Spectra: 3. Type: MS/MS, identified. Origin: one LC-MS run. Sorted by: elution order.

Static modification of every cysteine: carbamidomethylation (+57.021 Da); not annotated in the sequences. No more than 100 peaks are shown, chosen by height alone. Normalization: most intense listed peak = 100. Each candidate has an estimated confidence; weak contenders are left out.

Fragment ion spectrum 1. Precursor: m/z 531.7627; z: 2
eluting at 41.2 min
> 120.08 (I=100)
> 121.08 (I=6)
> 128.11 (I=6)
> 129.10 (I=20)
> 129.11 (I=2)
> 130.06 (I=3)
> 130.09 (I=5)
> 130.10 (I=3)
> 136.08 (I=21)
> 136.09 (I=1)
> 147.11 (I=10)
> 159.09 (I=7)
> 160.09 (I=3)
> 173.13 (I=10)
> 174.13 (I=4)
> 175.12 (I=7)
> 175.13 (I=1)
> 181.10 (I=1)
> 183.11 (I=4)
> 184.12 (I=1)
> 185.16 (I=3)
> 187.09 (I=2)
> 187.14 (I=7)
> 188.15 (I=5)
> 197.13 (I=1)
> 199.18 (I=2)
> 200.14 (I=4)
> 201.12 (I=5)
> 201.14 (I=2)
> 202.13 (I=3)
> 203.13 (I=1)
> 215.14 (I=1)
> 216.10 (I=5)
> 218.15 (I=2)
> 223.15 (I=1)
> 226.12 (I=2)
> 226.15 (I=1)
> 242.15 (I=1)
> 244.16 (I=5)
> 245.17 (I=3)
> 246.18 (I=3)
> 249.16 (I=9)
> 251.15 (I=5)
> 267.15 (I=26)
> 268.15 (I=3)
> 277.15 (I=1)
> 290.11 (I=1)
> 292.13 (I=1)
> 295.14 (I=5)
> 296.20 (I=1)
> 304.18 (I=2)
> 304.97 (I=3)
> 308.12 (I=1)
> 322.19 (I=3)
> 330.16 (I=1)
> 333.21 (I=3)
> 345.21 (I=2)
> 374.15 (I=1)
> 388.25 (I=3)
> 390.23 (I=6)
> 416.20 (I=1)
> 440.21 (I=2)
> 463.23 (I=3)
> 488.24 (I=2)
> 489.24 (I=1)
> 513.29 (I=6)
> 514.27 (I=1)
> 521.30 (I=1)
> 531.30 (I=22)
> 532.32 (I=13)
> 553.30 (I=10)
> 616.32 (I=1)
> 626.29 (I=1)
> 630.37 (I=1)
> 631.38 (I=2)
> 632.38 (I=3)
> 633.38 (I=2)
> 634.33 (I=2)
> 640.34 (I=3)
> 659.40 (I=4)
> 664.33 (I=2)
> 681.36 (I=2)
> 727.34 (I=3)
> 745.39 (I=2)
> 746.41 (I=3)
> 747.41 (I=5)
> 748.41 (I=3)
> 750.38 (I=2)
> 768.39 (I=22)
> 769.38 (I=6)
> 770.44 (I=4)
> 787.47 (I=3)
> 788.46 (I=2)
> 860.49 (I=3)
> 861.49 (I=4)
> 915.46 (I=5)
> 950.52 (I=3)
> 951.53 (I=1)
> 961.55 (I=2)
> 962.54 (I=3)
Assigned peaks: y1 (147.11) | y2 (246.18) | y3 (333.21) | y4 (390.23) | y5 (553.30) | y5^2 (277.15) | y6 (681.36) | y7 (768.39) | y8 (915.46) | b2 (295.14) | y1-H2O (129.10) | y1-NH3 (130.09) | y6-NH3 (664.33) | y7-H2O (750.38) | a2 (267.15) | int. SQ (216.10) | int. YGS-H2O (290.11) | int. QY (292.13) | int. YGS (308.12) | immonium F (120.08) | immonium Y (136.08) | immonium F isotope (121.08) | a2 isotope (268.15)
Sequence: FFSQYGSVK
Estimated probability: 0.99
Formula: C51H71N11O14 | Bond coverage: 8 of 8 | Organism: Mus musculus | Order taken from the database: none
Another precursor seems to contribute: HLAPGGTMVTYGGMAK/3 at m/z 530.93, with y2 (218.15) | b2 (251.15) | b3 (322.19) | y5 (463.23) | y6 (626.29) | b7 (634.33) | y7 (727.34)

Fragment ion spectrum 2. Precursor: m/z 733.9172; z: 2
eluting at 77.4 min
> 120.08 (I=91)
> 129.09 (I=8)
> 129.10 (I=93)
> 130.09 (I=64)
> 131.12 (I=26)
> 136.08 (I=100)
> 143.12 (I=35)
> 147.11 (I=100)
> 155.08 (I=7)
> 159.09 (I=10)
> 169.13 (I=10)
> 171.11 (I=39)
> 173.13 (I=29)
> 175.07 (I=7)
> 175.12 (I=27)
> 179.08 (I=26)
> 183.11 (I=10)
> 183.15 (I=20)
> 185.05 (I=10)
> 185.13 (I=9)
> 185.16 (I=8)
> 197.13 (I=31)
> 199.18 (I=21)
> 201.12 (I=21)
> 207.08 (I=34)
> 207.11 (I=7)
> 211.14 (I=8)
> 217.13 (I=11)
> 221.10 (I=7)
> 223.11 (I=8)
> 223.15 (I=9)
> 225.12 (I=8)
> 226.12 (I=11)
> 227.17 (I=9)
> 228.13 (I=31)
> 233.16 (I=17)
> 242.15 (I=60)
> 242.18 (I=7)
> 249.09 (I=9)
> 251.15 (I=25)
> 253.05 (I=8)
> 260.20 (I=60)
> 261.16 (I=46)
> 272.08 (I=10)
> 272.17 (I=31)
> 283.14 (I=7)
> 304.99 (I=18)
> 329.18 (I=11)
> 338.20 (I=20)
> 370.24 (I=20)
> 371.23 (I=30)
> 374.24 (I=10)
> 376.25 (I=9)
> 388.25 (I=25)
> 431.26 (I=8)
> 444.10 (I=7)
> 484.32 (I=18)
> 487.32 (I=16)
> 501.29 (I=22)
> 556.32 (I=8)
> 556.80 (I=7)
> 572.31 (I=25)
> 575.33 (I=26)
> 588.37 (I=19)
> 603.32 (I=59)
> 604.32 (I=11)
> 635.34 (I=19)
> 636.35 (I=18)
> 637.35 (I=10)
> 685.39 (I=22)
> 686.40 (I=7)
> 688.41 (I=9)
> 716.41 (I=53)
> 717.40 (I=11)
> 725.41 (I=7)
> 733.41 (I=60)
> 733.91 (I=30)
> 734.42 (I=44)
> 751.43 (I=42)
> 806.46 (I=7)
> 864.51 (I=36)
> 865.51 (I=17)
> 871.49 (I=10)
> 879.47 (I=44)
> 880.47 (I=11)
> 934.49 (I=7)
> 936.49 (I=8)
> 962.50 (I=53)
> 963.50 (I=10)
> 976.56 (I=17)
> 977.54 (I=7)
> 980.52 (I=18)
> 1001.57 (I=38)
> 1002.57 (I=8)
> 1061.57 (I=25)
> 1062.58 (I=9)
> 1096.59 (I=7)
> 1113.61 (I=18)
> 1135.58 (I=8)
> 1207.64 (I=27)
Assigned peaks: y1 (147.11) | y2 (260.20) | y3 (388.25) | y4 (487.32) | y5 (588.37) | y6 (751.43) | y7 (864.51) | y8 (1001.57) | y8^2 (501.29) | b2 (225.12) | b3 (338.20) | b5 (603.32) | b6 (716.41) | b7 (879.47) | b8 (980.52) | b10 (1207.64) | y1-H2O (129.10) | y1-NH3 (130.09) | y2-H2O (242.18) | y3-H2O (370.24) | y3-NH3 (371.23) | y9-H2O^2 (556.32) | y9-NH3^2 (556.80) | b2-H2O (207.11) | b8-H2O (962.50) | b9-H2O (1061.57) | a2 (197.13) | a5 (575.33) | a6 (688.41) | int. TV-CO (173.13) | int. TV-H2O (183.11) | int. IL-CO (199.18) | int. TV (201.12) | int. HL-CO (223.15) | int. IL (227.17) | int. VQ (228.13) | int. LQ (242.15) | int. HL (251.15) | int. TVQ (329.18) | immonium Y (136.08) | b5 isotope (604.32) | b7 isotope (880.47) | y8 isotope (1002.57) | b9-H2O isotope (1062.58)
Sequence: (pyro)-QILQHLYTVQLK
Estimated probability: 0.99
Formula: C69H111N17O18 | Bond coverage: 10 of 11 | Organism: Mus musculus | Order taken from the database: Q1-I2

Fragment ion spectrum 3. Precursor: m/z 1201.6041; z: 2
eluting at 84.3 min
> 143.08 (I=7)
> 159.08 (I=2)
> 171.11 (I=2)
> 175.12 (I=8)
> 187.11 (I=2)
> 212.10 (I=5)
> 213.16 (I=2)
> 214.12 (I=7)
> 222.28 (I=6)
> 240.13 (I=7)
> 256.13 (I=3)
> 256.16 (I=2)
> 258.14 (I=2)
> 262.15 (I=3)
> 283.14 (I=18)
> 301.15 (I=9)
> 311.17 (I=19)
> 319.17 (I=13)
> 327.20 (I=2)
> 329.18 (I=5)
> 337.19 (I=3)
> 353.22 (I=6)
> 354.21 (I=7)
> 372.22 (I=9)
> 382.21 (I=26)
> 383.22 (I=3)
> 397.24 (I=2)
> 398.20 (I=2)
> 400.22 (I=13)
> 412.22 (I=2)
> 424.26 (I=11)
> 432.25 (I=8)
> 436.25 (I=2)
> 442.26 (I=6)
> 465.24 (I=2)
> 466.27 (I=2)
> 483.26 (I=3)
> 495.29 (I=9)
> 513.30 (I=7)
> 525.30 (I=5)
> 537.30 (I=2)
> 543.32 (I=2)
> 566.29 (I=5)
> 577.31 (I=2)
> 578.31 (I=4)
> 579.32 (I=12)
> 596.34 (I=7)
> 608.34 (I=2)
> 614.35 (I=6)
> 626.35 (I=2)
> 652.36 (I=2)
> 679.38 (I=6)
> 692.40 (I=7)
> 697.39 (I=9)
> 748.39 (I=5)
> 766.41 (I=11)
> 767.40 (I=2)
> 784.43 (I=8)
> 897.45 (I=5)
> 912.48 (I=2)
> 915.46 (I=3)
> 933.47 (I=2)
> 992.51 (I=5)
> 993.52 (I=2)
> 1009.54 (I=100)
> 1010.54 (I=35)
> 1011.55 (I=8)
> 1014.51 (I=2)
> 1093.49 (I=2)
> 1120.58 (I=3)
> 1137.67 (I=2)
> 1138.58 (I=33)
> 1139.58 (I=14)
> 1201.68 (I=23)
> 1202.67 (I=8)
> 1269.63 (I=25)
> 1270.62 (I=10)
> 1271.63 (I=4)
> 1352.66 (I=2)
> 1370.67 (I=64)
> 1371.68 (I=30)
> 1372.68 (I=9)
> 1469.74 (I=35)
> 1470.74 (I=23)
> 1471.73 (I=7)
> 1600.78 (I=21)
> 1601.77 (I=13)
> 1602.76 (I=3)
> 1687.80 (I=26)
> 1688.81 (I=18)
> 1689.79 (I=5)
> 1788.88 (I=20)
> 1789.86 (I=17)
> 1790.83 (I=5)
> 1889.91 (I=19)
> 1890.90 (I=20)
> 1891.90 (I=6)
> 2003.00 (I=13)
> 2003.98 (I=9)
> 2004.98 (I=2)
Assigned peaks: y1 (175.12) | y2 (262.15) | y3 (319.17) | y4 (432.25) | y5 (579.32) | y6 (692.40) | y8 (912.48) | y9 (1009.54) | y10 (1138.58) | y11 (1269.63) | y12 (1370.67) | y13 (1469.74) | y14 (1600.78) | y15 (1687.80) | y16 (1788.88) | y17 (1889.91) | y18 (2003.00) | b2 (143.08) | b3 (214.12) | b4 (301.15) | b5 (400.22) | b6 (513.30) | b7 (614.35) | b10 (933.47) | y9-NH3 (992.51) | y10-H2O (1120.58) | y12-H2O (1352.66) | b4-H2O (283.14) | b5-H2O (382.21) | b6-H2O (495.29) | b7-H2O (596.34) | b8-H2O (697.39) | b10-H2O (915.46) | b11-H2O (1014.51) | a5 (372.22) | int. AS (159.08) | int. LG (171.11) | int. SV (187.11) | int. VL (213.16) | int. ASV-H2O (240.13) | int. ASV (258.14) | int. AASV (329.18) | int. YLFL (537.30) | y9 isotope (1010.54) | y9 2nd isotope (1011.55) | y10 isotope (1139.58) | y12 isotope (1371.68) | y12 2nd isotope (1372.68) | y13 isotope (1470.74) | y14 isotope (1601.77) | y15 isotope (1688.81) | y17 isotope (1890.90) | y17 2nd isotope (1891.90)
Sequence: AAASVLTTSMVTMEPGYLFLGSR
Estimated probability: 0.99
Formula: C106H172N26O33S2 | Bond coverage: 20 of 22 | Organism: Mus musculus | Order taken from the database: G16-Y17

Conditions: The sample under study is from Mus musculus. Experimental condition: material: male germ cells; fraction: fraction 5. The protease used was trypsin. Setup: Q Exactive HF, HCD.